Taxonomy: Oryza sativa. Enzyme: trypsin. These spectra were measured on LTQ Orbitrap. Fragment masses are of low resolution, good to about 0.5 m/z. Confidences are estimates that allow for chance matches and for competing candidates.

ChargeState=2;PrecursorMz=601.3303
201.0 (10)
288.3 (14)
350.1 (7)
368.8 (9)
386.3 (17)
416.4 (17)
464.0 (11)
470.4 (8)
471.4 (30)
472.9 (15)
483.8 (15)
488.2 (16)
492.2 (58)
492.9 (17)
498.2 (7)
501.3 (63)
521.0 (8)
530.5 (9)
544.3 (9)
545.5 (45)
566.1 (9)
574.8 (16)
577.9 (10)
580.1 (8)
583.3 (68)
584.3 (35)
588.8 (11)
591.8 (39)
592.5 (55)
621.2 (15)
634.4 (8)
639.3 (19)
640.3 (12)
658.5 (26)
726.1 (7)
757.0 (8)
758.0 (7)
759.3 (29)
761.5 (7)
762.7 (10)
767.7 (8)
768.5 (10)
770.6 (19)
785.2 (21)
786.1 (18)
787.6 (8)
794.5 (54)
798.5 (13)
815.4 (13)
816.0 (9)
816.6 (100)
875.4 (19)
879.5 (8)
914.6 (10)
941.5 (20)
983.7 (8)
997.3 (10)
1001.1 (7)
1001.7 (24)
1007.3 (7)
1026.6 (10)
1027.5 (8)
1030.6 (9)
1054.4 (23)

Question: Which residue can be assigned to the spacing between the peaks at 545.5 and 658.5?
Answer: Peak-to-peak difference 113.0; matches leucine or isoleucine (L/I), residue mass 113.1.

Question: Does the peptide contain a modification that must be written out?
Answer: No.

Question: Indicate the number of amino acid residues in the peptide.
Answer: 11 residues long.

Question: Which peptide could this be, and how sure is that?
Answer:
1) SLGQGTIEQLR, secure, 99%

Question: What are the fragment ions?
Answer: 288.3 -> y2, 416.4 -> y3, 545.5 -> y4, 658.5 -> y5, 759.3 -> y6, 816.6 -> y7, 472.9 -> y8++, 1001.7 -> y9, 501.3 -> y9++, 201.0 -> b2, 386.3 -> b4, 544.3 -> b6, 914.6 -> b9, 798.5 -> y7-H2O, 983.7 -> y9-H2O, 639.3 -> b7-H2O, 768.5 -> b8-H2O, 592.5 -> p-H2O++

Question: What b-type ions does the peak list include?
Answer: b2, b4, b6 and b9.

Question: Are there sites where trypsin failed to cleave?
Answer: No site was missed.

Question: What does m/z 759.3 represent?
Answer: That peak, m/z 759.3, is y6: the last 6 residues (TIEQLR), charge 1+.

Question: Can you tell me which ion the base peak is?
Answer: m/z 816.6 is assigned as y7, that is, the last 7 residues (GTIEQLR), charge 1+.